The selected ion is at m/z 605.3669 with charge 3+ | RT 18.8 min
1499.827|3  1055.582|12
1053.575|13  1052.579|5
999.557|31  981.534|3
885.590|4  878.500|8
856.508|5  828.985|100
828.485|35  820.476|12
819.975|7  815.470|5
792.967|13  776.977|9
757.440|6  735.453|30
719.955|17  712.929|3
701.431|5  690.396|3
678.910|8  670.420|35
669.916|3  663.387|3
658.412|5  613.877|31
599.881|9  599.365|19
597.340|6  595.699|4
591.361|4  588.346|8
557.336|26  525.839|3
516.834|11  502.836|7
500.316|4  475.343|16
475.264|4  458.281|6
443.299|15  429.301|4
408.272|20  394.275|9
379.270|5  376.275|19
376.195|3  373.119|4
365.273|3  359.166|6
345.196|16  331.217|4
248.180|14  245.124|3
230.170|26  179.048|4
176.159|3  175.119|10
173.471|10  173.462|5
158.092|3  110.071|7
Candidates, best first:
1. [+229.1629]-DIK[+229.1629]PSNILVNSR	high
Intensity explained: 44% | Cleavages seen: 10 of 11 | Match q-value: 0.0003 | From protein: MAP kinase kinase-like protein (CTHT_0051090, G0SDA6) | Protein positions: 175-186
Annotated peaks:
| m/z | ion |
|---|---|
| 158.092 | y1-NH3 |
| 175.119 | y1 |
| 230.170 | whole tag |
| 245.124 | y2-NH3 |
| 345.196 | b1 |
| 359.166 | y3-NH3 |
| 376.195 | y3 |
| 408.272 | b3(2+) |
| 458.281 | b2 |
| 475.264 | y4 |
| 500.316 | b5(2+) |
| 557.336 | b6(2+) |
| 588.346 | y5 |
| 599.365 | precursor-H2O(3+) |
| 613.877 | b7(2+) |
| 670.420 | b8(2+) |
| 678.910 | y10(2+) |
| 701.431 | y6 |
| 719.955 | b9(2+) |
| 735.453 | y11(2+) |
| 776.977 | b10(2+) |
| 815.470 | y7 |
| 999.557 | y9 |

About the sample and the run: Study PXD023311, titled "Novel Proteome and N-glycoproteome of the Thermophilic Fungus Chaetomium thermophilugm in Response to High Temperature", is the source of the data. Material from Thermochaetoides thermophila was analysed. Recorded for this sample: strain: CGMCC 3.17990; material: mycelium; medium: CCM medium; time: 3 days growth; temperature: 30, 50 and 55 °C mixed in one TMT set; fraction: 4. For digestion, trypsin was used. The fragmentation method was HCD, and the measurements were made on Q Exactive Plus.